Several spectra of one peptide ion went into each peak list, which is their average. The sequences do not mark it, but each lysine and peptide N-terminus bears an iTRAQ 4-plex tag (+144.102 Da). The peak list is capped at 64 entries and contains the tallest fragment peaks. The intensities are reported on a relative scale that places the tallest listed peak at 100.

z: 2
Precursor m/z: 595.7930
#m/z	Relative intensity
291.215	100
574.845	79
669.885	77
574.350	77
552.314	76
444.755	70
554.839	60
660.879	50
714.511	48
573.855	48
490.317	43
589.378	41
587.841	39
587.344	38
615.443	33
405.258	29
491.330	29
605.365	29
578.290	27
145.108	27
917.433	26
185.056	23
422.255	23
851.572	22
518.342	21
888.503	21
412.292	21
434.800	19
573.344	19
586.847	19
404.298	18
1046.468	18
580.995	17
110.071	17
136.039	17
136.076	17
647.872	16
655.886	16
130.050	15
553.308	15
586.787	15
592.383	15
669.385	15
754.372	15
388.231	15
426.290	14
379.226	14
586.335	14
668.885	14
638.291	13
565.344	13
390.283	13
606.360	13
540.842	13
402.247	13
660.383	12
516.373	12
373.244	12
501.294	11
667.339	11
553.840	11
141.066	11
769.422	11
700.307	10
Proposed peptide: EYSNMMK 0.90
Modified residues: only the fixed ones
Intensity explained: 14%
Bond coverage: 6 of 6
Order not shown by the fragments: none
Fragment matches:
ion	m/z
y1	291.215
intact tag	145.108
y6	917.433
y2	422.255
immonium Y	136.076
precursor-H2O²⁺	586.787
y5	754.372
b4	638.291
y4	667.339

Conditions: The origin of the sample is Plasmodium falciparum. Note that fragmentation was by HCD.